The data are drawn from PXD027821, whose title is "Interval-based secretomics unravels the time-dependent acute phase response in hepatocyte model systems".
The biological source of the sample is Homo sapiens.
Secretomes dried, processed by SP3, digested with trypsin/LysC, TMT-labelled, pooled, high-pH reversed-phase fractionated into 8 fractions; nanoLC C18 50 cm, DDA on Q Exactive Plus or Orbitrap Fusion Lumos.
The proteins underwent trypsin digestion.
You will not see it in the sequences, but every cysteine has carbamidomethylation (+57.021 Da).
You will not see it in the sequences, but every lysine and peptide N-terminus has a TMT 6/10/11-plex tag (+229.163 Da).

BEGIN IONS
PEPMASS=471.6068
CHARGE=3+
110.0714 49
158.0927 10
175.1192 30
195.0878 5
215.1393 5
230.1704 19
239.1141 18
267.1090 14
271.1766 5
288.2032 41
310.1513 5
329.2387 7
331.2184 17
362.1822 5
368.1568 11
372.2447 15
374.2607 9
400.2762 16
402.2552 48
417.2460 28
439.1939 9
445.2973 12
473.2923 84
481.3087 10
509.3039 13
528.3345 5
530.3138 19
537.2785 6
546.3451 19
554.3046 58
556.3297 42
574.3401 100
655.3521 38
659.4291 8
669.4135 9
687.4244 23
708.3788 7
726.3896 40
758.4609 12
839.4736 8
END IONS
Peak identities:
- 175.1192: y(1) +R
- 288.2032: y(2) +L
- 417.2460: y(3) +E
- 554.3046: y(4) +H
- 655.3521: y(5) +T
- 726.3896: y(6) +A
- 839.4736: y(7) +L
- 331.2184: b(1) +T
- 402.2552: b(2) +A
- 473.2923: b(3) +A
- 574.3401: b(4) +T
- 687.4244: b(5) +L
- 758.4609: b(6) +A
- 158.0927: y(1)-NH3
- 271.1766: y(2)-NH3
- 537.2785: y(4)-NH3
- 708.3788: y(6)-H2O
- 556.3297: b(4)-H2O
- 669.4135: b(5)-H2O
- 374.2607: a(2)
- 445.2973: a(3)
- 546.3451: a(4)
- 659.4291: a(5)
- 215.1393: int TL
- 239.1141: int TH
- 267.1090: int HE
- 310.1513: int ATH
- 368.1568: int THE
- 439.1939: int ATHE
- 110.0714: imm. H
- 230.1704: tag ion
Match: TAATLATHELR, 0.99
Modifications: only the fixed ones | Monoisotopic mass: 1411.7986 Da | Mass error: -0.0 ppm | Intensity explained: 89% | Cleavages seen: 10 of 10 | Taxon: Homo sapiens | Observed mass: 1411.799 Da | Order not fixed by the main ion series: none